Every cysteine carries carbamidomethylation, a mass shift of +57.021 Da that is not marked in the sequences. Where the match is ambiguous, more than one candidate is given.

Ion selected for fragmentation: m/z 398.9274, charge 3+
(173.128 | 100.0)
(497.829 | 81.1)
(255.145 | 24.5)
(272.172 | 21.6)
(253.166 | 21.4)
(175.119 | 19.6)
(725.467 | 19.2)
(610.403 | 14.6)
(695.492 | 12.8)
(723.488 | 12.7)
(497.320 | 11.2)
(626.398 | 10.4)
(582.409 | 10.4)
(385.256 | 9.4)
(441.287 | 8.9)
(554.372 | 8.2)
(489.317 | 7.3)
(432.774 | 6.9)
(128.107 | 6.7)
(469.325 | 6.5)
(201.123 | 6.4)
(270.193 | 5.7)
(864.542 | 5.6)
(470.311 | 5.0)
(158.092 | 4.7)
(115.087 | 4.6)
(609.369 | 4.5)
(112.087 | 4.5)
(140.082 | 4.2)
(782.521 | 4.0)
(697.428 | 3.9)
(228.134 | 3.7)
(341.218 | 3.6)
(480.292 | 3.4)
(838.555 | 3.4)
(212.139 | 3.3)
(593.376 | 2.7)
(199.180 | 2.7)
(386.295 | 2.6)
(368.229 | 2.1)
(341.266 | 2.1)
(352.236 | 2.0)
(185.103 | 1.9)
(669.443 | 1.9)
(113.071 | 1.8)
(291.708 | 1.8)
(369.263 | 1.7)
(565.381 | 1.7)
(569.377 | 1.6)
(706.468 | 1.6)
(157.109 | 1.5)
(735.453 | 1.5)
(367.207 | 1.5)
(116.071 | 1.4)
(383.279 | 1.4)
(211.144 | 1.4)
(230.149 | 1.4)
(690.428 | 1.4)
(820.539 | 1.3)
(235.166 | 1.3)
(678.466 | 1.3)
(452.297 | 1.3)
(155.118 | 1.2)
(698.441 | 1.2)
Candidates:
1. SLLRVQLLPR 0.99
Modifications: none | Matched intensity: 72% | Bond coverage: 8 of 9 | Order not shown by the fragments: Q6-L7
Labelled peaks:
(173.128 | 100.0) [a2]
(497.829 | 81.1) [y8^2]
(255.145 | 24.5) [y2-NH3]
(272.172 | 21.6) [y2]
(253.166 | 21.4) [?]
(175.119 | 19.6) [y1]
(725.467 | 19.2) [y6]
(610.403 | 14.6) [?]
(695.492 | 12.8) [?]
(723.488 | 12.7) [?]
(497.320 | 11.2) [int LRVQ]
(626.398 | 10.4) [y5]
(582.409 | 10.4) [?]
(385.256 | 9.4) [y3]
(441.287 | 8.9) [y7^2]
(554.372 | 8.2) [y9^2]
(489.317 | 7.3) [y8-NH3^2]
(432.774 | 6.9) [y7-NH3^2]
(128.107 | 6.7) [?]
(469.325 | 6.5) [?]
(201.123 | 6.4) [b2]
(270.193 | 5.7) [int LR]
(864.542 | 5.6) [y7-NH3]
(470.311 | 5.0) [b4]
(158.092 | 4.7) [y1-NH3]
(115.087 | 4.6) [?]
(609.369 | 4.5) [y5-NH3]
(112.087 | 4.5) [imm. R-NH3]
(140.082 | 4.2) [?]
(782.521 | 4.0) [?]
(697.428 | 3.9) [?]
(228.134 | 3.7) [int VQ]
(341.218 | 3.6) [int VQL]
(480.292 | 3.4) [?]
(838.555 | 3.4) [?]
(212.139 | 3.3) [?]
(593.376 | 2.7) [?]
(199.180 | 2.7) [?]
(386.295 | 2.6) [?]
(368.229 | 2.1) [y3-NH3]
(341.266 | 2.1) [?]
(352.236 | 2.0) [?]
(185.103 | 1.9) [?]
(669.443 | 1.9) [?]
(113.071 | 1.8) [?]
(291.708 | 1.8) [?]
(369.263 | 1.7) [int LRV]
(565.381 | 1.7) [?]
(569.377 | 1.6) [b5]
(706.468 | 1.6) [?]
(157.109 | 1.5) [y1-H2O]
(735.453 | 1.5) [?]
(367.207 | 1.5) [?]
(116.071 | 1.4) [?]
(383.279 | 1.4) [int LLR]
(211.144 | 1.4) [int LP]
(230.149 | 1.4) [?]
(690.428 | 1.4) [?]
(820.539 | 1.3) [?]
(235.166 | 1.3) [?]
(678.466 | 1.3) [?]
(452.297 | 1.3) [b4-H2O]
(155.118 | 1.2) [?]
(698.441 | 1.2) [?]

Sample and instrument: The sample: run type: standard. The experiment used HCD for fragmentation. Origin: chemical peptide synthesis.